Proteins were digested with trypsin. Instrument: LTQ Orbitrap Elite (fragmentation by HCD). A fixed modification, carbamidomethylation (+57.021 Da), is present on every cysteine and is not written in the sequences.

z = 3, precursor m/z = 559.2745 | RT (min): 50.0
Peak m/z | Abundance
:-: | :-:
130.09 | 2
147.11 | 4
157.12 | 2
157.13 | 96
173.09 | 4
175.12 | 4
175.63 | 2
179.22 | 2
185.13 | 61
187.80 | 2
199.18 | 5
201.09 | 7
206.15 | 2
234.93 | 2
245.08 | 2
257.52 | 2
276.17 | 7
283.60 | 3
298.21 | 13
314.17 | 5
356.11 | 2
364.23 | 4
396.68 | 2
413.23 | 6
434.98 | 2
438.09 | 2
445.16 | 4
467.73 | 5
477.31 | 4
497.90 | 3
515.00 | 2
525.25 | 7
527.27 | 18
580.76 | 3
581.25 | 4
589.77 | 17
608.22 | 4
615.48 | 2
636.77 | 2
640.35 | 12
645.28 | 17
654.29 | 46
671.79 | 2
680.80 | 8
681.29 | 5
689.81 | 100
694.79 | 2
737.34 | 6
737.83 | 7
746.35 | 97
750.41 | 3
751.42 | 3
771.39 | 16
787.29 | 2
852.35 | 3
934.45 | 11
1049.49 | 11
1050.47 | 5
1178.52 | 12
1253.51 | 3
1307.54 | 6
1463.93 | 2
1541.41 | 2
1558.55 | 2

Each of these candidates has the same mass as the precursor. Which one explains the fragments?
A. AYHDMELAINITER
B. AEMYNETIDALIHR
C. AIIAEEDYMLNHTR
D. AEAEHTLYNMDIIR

C = AIIAEEDYMLNHTR. b and y ions matched: 1 for A, 2 for B, 17 for C and 3 for D.

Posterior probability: 99%
Fragment annotation:
175.12: y1
276.17: y2
413.23: y3
527.27: y4
640.35: y5
771.39: y6
934.45: y7
467.73: y7++
1049.49: y8
525.25: y8++
1178.52: y9
589.77: y9++
654.29: y10++
689.81: y11++
746.35: y12++
497.90: y12+++
185.13: b2
298.21: b3
580.76: y9-H2O++
581.25: y9-NH3++
645.28: y10-H2O++
680.80: y11-H2O++
681.29: y11-NH3++
737.34: y12-H2O++
737.83: y12-NH3++
157.13: a2
173.09: int AE-CO
201.09: int AE
245.08: int ED
314.17: int IAE
445.16: int AEED